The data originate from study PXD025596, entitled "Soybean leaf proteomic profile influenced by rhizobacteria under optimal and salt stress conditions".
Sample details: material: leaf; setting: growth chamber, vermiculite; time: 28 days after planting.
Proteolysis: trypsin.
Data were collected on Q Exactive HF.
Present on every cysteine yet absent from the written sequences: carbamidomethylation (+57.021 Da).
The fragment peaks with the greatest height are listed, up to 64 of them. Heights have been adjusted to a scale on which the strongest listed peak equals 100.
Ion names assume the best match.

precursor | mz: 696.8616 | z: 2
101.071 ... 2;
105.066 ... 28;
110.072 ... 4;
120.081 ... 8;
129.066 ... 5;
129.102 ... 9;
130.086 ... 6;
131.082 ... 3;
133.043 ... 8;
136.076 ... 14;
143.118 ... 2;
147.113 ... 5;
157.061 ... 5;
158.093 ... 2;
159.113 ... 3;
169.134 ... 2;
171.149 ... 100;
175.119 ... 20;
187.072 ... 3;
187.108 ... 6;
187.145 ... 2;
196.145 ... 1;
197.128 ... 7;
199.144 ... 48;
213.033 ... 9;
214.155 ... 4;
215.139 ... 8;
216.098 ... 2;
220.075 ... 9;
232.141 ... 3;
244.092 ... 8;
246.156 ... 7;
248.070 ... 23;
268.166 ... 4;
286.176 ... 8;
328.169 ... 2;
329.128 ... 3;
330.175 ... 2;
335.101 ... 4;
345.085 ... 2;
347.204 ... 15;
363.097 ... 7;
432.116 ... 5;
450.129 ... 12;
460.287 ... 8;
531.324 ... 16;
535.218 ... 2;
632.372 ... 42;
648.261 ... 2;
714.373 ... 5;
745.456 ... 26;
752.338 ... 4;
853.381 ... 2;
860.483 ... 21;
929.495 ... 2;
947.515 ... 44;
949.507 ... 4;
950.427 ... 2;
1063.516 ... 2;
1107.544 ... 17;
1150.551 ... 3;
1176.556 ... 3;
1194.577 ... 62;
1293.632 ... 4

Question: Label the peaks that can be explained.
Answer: y1 +R at 175.12; y2 +A at 246.16; y3 +T at 347.20; y4 +L at 460.29; y5 +A at 531.32; y6 +T at 632.37; y7 +I at 745.46; y8 +D at 860.48; y9 +S at 947.52; y10 +C at 1107.54; y11 +S at 1194.58; b2 +VV at 199.14; b3 +S at 286.18; b6 +CSD at 648.26; y1-NH3 at 158.09; y3-NH3 at 330.18; y9-H2O at 929.50; y11-H2O at 1176.56; b3-H2O at 268.17; a2 at 171.15; VS-CO internal at 159.11; VS internal at 187.11; IT-CO internal at 187.15; IT-H2O internal at 197.13; IT internal at 215.14; SC-CO internal at 220.08; SC internal at 248.07; SCS internal at 335.10; CSD-H2O internal at 345.09; CSD internal at 363.10; SCSD internal at 450.13; immonium C(cam) at 133.04

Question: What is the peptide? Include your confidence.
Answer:
- VVSCSDITALTAR 99%